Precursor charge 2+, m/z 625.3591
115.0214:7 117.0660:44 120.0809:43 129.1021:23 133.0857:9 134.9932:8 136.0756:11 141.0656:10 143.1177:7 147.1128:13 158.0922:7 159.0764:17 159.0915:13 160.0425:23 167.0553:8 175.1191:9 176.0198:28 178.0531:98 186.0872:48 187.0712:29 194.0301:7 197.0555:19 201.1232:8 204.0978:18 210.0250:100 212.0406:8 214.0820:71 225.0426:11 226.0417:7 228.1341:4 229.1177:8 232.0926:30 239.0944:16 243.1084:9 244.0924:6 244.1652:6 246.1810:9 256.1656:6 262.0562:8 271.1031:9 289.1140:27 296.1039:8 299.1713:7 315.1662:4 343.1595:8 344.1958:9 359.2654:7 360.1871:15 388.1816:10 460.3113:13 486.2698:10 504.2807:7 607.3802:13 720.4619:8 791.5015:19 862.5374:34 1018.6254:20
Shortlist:
1. [+57.0215]-SSGVAAIFTLVK [65%]
Peak identities: a1+ = 117.0660, imm F = 120.0809, y1-H2O+ = 129.1021, y1+ = 147.1128, a2+ = 204.0978, b2-H2O+ = 214.0820, internal-GVA = 228.1341, b2+ = 232.0926, y2+ = 246.1810, internal-AAI = 256.1656, b3-H2O+ = 271.1031, b3+ = 289.1140, internal-GVAA = 299.1713, internal-SGVA = 315.1662, y3+ = 359.2654, a4+ = 360.1871, b4+ = 388.1816, y4+ = 460.3113, y5+ = 607.3802, y6+ = 720.4619, y7+ = 791.5015, y8+ = 862.5374, y10+ = 1018.6254

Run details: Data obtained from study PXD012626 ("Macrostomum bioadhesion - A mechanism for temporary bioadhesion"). The specimen is from Macrostomum lignano. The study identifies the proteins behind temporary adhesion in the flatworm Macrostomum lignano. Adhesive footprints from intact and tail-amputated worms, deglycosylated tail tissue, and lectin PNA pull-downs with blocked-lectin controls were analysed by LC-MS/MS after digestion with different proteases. Recorded for this sample: strain: DV1; material: adhesive footprints. Cleavage enzyme: trypsin. MS/MS on Q Exactive, fragmentation by HCD.